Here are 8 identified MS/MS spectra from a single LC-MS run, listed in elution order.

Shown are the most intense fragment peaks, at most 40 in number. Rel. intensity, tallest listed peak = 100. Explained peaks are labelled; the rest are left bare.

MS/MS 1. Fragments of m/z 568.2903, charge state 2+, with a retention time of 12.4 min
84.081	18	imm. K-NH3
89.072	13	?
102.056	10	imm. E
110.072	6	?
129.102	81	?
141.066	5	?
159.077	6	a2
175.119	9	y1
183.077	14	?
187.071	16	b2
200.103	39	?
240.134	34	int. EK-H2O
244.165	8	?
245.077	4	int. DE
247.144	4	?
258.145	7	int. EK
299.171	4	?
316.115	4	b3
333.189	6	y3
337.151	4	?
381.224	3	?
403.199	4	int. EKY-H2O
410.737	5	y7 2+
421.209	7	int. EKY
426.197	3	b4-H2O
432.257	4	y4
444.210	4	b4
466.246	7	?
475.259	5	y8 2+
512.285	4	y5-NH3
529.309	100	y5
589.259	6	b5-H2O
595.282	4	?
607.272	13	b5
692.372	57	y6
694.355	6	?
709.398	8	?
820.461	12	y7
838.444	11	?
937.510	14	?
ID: ADEKYPVGTR (confidence 99%)
Chemical formula: C49H78N14O17 | Theoretical neutral mass: 1134.5669 Da | Explained intensity: 60% | Residues the ladder does not order: A1-D2, G8-T9
Further peaks fit a co-eluting peptide: AQVESGALHPK, 2+, precursor 568.81. Ions: 200.10 is b2, 244.17 is y2, 299.17 is b3, 381.22 is y3, 709.40 is y7, 838.44 is y8, 937.51 is y9

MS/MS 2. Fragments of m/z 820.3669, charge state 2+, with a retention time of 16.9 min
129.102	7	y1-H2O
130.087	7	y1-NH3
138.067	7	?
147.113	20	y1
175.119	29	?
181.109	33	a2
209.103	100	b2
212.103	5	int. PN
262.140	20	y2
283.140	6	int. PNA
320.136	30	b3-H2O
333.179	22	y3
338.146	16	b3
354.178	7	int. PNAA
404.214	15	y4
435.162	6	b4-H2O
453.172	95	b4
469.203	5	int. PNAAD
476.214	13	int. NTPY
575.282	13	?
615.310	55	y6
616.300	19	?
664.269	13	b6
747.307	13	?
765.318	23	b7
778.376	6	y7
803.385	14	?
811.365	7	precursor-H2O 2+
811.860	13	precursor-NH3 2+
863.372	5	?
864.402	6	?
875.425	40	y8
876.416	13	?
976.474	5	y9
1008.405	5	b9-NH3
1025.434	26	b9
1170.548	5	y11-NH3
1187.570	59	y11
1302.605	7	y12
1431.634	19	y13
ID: HAEDPNTPYPNAADK (confidence 90%)
Chemical formula: C70H102N20O26 | Theoretical neutral mass: 1638.7274 Da | Explained intensity: 85% | Residues the ladder does not order: H1-A2, P5-N6, P10-N11

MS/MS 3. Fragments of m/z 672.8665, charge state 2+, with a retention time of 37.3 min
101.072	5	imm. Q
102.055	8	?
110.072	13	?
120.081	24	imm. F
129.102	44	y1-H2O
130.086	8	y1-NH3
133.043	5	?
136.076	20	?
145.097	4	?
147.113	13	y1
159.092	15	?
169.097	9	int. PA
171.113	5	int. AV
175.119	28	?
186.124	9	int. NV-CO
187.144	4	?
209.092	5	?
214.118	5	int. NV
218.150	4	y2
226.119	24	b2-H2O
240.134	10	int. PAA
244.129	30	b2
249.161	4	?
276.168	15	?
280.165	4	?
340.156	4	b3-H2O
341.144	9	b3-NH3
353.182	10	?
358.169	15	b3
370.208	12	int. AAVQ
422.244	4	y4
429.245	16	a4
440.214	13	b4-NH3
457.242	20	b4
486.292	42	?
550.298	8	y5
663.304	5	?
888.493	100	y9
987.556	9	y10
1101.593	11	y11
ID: DKNVPAAVQGFAK (confidence 99%)
Chemical formula: C60H97N17O18 | Theoretical neutral mass: 1343.7197 Da | Explained intensity: 69% | Residues the ladder does not order: D1-K2, P5-V8, G10-F11

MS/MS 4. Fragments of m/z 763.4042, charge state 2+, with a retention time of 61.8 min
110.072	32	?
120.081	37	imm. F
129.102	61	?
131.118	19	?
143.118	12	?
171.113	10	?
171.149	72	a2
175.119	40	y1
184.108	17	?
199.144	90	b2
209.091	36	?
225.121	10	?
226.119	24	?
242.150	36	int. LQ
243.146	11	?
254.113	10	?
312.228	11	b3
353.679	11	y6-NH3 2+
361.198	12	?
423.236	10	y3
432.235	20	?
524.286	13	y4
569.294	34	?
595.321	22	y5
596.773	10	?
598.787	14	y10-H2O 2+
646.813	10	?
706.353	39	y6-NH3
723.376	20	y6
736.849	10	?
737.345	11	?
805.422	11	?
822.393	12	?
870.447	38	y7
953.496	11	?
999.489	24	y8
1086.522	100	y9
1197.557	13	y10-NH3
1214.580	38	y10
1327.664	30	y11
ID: VVLQSEFQATTFR (confidence 99%)
Chemical formula: C69H108N18O21 | Theoretical neutral mass: 1524.7936 Da | Explained intensity: 63% | Residues the ladder does not order: T11-F12

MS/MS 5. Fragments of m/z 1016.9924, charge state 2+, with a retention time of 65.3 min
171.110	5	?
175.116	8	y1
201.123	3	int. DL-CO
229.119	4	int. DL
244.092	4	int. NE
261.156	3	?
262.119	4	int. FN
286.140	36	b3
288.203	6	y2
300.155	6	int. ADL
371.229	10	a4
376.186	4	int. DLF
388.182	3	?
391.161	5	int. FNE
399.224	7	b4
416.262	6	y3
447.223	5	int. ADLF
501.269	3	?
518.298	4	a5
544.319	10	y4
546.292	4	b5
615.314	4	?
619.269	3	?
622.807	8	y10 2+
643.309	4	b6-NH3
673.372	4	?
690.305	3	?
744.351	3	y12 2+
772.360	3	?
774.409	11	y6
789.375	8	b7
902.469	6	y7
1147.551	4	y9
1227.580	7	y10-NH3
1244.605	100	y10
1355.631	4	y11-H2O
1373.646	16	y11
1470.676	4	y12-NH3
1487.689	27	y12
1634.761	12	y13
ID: VADLFNEPMNQTEQQLR (confidence 99%)
Chemical formula: C86H137N25O30S | Theoretical neutral mass: 2031.9684 Da | Explained intensity: 92% | Residues the ladder does not order: V1-D3, M9-N10, T12-E13

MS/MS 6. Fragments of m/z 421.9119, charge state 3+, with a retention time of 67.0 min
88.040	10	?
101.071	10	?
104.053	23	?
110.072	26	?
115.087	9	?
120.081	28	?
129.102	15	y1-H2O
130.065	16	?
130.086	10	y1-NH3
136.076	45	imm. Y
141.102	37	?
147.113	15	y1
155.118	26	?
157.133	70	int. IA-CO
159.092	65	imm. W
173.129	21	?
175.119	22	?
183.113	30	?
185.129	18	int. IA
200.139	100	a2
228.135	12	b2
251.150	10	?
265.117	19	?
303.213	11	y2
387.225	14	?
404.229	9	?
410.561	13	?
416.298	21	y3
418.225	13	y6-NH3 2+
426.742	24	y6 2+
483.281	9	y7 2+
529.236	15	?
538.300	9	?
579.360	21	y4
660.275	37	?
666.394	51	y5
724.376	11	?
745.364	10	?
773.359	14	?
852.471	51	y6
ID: NIAIWSYIRK (confidence 99%)
Chemical formula: C60H94N16O14 | Theoretical neutral mass: 1262.7135 Da | Explained intensity: 57% | Residues the ladder does not order: N1-I2

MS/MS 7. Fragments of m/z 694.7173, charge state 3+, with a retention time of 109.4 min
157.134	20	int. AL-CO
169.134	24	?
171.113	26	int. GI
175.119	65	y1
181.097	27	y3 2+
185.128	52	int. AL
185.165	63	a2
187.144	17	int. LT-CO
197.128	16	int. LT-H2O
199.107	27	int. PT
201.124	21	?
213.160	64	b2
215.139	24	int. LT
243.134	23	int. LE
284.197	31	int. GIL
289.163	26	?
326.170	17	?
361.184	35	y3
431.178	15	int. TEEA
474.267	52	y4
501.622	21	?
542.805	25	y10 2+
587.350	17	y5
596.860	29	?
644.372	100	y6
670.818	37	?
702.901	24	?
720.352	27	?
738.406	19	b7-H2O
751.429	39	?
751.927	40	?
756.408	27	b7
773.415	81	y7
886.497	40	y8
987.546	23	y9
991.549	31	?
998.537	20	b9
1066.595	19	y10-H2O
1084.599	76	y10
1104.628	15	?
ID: LVLTEEALEPTLEGILADR (confidence 99%)
Chemical formula: C92H156N22O32 | Theoretical neutral mass: 2081.1256 Da | Explained intensity: 74% | Residues the ladder does not order: L1-V2, L3-A7, L8-E9, A17-D18

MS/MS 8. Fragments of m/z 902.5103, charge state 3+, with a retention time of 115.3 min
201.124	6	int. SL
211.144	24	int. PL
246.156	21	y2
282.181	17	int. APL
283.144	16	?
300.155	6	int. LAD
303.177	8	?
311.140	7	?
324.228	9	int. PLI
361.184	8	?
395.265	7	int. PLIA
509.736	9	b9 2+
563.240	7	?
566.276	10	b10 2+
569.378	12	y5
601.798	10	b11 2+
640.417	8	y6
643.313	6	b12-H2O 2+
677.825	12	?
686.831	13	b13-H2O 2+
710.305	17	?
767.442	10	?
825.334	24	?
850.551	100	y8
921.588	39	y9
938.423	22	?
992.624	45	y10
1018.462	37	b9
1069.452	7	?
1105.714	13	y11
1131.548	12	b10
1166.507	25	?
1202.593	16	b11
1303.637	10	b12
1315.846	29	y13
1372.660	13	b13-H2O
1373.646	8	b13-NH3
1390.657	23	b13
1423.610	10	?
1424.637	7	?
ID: RMQSESLADIATSPLIAAPLAPLLAR (confidence 90%)
Chemical formula: C119H205N33O36S | Theoretical neutral mass: 2704.4946 Da | Explained intensity: 73% | Residues the ladder does not order: R1-D9, P14-L15, P19-L20, P22-L24, A25-R26

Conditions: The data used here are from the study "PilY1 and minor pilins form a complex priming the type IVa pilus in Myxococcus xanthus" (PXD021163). The sample is from Myxococcus xanthus DK 1622. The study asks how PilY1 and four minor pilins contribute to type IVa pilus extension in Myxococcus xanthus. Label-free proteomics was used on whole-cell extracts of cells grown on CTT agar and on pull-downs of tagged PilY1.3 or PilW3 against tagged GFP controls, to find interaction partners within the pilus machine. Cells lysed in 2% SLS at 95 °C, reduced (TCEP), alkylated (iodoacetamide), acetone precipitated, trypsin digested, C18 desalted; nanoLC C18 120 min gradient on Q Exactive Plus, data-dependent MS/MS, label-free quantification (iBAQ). Sample details: strain: DK1622 derivative. Proteins were subjected to digestion with trypsin.